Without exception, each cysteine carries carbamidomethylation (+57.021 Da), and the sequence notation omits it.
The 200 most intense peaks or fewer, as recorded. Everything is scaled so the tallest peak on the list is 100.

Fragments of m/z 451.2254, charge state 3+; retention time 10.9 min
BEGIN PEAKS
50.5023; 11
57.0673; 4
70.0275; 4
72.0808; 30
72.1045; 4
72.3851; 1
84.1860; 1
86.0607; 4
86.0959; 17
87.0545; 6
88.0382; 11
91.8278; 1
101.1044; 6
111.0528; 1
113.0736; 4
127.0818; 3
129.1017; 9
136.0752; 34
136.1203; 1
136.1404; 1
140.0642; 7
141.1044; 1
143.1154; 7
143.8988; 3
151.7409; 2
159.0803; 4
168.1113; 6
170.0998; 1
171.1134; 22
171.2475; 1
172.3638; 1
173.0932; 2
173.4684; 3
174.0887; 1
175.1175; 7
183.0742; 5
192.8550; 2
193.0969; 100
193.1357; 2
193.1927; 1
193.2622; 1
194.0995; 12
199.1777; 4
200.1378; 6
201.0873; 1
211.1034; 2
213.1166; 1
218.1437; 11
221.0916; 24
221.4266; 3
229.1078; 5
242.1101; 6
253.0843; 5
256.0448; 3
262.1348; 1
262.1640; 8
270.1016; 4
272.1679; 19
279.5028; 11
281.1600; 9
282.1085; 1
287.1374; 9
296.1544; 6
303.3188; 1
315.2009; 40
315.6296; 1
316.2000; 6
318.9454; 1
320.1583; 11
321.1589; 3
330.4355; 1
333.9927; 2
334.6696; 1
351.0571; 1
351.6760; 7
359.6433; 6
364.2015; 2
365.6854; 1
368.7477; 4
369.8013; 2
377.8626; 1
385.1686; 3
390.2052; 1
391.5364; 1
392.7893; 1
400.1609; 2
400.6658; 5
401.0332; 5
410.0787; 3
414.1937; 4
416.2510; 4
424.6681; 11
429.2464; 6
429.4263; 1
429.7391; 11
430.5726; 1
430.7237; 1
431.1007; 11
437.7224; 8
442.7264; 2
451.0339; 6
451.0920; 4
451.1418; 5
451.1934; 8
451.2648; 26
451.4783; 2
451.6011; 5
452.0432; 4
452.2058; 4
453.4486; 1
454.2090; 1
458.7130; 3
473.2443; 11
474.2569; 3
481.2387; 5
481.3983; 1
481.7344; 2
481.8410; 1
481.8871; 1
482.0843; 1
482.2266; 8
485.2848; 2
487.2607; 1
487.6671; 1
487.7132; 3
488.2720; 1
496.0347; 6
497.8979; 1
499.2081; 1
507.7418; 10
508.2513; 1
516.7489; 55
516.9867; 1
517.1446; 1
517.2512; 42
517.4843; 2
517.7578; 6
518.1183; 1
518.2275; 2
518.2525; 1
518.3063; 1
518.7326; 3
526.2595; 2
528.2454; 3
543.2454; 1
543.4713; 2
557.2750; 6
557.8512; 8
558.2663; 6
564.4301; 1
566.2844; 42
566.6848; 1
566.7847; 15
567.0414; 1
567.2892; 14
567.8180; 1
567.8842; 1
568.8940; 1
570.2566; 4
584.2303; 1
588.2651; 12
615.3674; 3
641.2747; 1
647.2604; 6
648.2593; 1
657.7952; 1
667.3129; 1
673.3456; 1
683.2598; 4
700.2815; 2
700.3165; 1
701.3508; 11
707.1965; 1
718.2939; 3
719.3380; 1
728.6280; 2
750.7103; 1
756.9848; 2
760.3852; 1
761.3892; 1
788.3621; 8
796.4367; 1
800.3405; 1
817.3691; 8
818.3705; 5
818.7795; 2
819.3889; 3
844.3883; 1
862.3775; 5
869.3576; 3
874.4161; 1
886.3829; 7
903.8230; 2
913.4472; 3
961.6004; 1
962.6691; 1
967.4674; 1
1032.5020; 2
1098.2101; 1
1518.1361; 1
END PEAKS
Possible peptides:
* GYVASSGLPDETR (0.55)
* another sequence or form (0.45)
Measured neutral mass: 1350.654 Da
Peak annotations: [(175.1175, "y1+ +R"), (365.6854, "y6++"), (874.4161, "y8+ +SG"), (437.7224, "y8++"), (481.2387, "y9++ +S"), (1032.5020, "y10+ +A"), (516.7489, "y10++"), (566.2844, "y11++ +V"), (221.0916, "b2+ +GY"), (320.1583, "b3+ +V"), (507.7418, "y10-H2O++"), (557.2750, "y11-H2O++"), (193.0969, "a2+"), (171.1134, "int VA"), (72.0808, "imm(V)"), (86.0959, "imm(L/I)"), (88.0382, "imm(D)"), (136.0752, "imm(Y)"), (321.1589, "b3+ isotope"), (517.2512, "y10++ isotope"), (517.7578, "y10++ 2nd isotope"), (566.7847, "y11++ isotope"), (567.2892, "y11++ 2nd isotope")]

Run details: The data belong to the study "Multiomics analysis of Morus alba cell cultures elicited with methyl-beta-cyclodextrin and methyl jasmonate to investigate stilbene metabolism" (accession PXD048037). Species: Morus alba. Conditions of this sample: material: suspension culture cells; extract: total protein, phenol extraction, tryptic digest. The peptides result from digestion with trypsin. Instrument = 6550 iFunnel Q-TOF LC/MS; fragmentation = CID.